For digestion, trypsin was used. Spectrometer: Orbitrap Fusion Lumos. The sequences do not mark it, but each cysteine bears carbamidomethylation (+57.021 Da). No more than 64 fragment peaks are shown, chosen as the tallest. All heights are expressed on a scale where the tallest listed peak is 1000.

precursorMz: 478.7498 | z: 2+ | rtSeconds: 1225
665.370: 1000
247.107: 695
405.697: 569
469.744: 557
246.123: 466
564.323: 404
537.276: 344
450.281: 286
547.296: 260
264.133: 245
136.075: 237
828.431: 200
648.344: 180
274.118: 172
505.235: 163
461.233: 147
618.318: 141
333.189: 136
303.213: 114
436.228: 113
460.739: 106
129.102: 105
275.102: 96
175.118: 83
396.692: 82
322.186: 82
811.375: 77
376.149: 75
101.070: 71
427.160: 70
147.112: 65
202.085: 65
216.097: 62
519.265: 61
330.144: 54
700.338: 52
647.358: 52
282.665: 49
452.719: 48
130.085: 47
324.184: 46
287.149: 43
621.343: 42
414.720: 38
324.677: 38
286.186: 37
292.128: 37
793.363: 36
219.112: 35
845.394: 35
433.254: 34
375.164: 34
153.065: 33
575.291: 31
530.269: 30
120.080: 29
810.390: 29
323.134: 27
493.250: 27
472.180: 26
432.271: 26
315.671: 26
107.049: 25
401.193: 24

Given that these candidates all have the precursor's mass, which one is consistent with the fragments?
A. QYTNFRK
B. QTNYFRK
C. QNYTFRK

Answer: A (QYTNFRK).

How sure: near certain, 99%
Assignments:
y5: 665.370
b6++: 405.697
p-H2O++: 469.744
y4: 564.323
y3: 450.281
y4-NH3: 547.296
a2: 264.133
immonium Y: 136.075
y6: 828.431
y5-NH3: 648.344
b2-H2O: 274.118
y5++: 333.189
y2: 303.213
y1-H2O: 129.102
b2-NH3: 275.102
b6-H2O++: 396.692
b3-NH3: 376.149
a1: 101.070
y1: 147.112
int. TN: 216.097
int. TNFR: 519.265
y5-H2O: 647.358
y4++: 282.665
y1-NH3: 130.085
y5-H2O++: 324.184
y6++: 414.720
y5-NH3++: 324.677
y2-NH3: 286.186
b2: 292.128
b6-NH3: 793.363
y3-NH3: 433.254
b3-H2O: 375.164
immonium F: 120.080
b6: 810.390
y3-H2O: 432.271